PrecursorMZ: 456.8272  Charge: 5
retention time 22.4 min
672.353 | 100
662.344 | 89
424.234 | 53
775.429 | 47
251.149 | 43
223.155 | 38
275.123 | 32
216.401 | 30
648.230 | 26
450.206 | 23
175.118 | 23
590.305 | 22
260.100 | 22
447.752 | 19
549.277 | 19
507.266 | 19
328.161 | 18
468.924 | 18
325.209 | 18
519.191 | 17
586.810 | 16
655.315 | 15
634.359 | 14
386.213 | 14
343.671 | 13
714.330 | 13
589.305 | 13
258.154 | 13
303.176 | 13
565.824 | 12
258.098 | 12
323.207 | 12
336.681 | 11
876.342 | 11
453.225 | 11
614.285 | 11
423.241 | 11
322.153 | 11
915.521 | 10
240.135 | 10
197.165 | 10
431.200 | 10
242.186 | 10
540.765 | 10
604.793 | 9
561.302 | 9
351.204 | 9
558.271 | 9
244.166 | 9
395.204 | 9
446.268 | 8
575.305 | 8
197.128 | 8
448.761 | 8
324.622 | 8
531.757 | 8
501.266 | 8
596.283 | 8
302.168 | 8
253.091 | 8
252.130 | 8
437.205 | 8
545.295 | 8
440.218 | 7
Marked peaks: 260.100 [b_4^2+], 275.123 [b_2], 324.622 [b_5^2+], 423.241 [y_10^3+], 453.225 [precursor-H2O^5+], 468.924 [y_11^3+], 507.266 [y_12^3+], 519.191 [b_4], 565.824 [y_9^2+], 634.359 [y_10^2+], 648.230 [b_5], 876.342 [b_7], 915.521 [y_7]
ID: HHEDEIDHHSKEIERLQK
Confidence: very likely, 90%
Monoisotopic mass: 2279.1043 Da
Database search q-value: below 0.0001
Taxon: Mus musculus
Precursor neutral mass: 2279.100 Da

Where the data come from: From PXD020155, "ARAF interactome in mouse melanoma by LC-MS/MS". Material from Mus musculus was analysed. The sample: strain: NRAS-mutated mouse melanoma cells; material: cultured melanoma cells; medium: HAM F-12 with 10% fetal bovine serum; extract: anti-ARAF immunoprecipitation, on-bead tryptic digest. The peptides result from digestion with trypsin. Fragmentation: HCD; instrument: Q Exactive HF-X.